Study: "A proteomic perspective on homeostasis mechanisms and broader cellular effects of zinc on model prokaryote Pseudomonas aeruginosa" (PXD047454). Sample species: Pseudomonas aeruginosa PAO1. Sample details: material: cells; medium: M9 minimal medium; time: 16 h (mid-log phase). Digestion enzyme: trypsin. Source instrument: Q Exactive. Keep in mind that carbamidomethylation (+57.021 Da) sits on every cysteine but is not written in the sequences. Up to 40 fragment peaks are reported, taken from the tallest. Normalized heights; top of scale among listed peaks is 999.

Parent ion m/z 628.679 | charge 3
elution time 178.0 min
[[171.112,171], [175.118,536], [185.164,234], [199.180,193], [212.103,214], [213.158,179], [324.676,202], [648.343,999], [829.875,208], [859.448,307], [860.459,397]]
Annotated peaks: [(175.118, "y1 +R"), (648.343, "y5"), (324.676, "y5^2"), (859.448, "y7 +PN"), (213.158, "b2 +VL"), (185.164, "a2"), (171.112, "IG internal"), (212.103, "PN internal")]
Candidate: VLVSELIGVDPNPFTQR
P(correct): 90%
Also possible: -
Modifications: none
Chemical formula: C85H138N22O26
Monoisotopic mass: 1883.0153 Da
Bond coverage: 4 of 16
Neutral mass: 1883.015 Da